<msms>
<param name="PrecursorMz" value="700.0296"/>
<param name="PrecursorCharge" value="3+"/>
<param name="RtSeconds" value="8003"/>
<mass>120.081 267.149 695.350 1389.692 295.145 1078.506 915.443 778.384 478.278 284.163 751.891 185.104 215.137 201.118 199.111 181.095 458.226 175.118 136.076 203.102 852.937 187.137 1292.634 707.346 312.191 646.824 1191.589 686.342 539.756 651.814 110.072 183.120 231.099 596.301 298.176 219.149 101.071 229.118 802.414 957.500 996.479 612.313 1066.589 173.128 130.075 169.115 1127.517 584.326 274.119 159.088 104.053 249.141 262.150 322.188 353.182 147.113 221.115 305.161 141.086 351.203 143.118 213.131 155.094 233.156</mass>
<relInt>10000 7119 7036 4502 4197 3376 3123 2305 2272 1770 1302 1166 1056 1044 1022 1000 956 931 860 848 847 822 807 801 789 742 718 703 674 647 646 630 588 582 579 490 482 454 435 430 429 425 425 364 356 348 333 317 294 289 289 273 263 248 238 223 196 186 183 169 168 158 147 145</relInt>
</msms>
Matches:
* FFVTTLPTIYHANDGVFR - 0.99
Theoretical neutral mass: 2097.0684 Da
Precursor mass error: -0.7 ppm
Matched intensity: 77%
Species: Gallus gallus
Order taken from the database: N13-D14, G15-V16
Peak annotations: 110.072 immonium H; 120.081 immonium F; 136.076 immonium Y; 175.118 y1; 203.102 int(TT); 215.137 int(TL); 267.149 a2; 295.145 b2; 305.161 y2-NH3; 312.191 int(TLP); 322.188 y2; 458.226 y8^2; 478.278 y4; 539.756 y9^2; 612.313 int(PTIYH); 646.824 y11^2; 686.342 y12-H2O^2; 695.350 y12^2; 707.346 y6; 751.891 y13^2; 778.384 y7; 802.414 y14^2; 852.937 y15^2; 915.443 y8; 1078.506 y9; 1191.589 y10; 1292.634 y11; 1389.692 y12

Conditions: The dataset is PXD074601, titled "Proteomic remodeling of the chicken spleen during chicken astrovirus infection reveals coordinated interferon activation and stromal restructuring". The sample originates from Gallus gallus. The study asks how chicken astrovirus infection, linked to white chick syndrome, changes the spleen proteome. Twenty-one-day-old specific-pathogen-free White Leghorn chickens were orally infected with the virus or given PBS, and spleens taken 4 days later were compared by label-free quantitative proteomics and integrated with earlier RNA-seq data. Sample details: strain: specific-pathogen-free White Leghorn; material: spleen; time: 4 days post-infection. The sample was digested using trypsin. Acquisition was done on Q Exactive.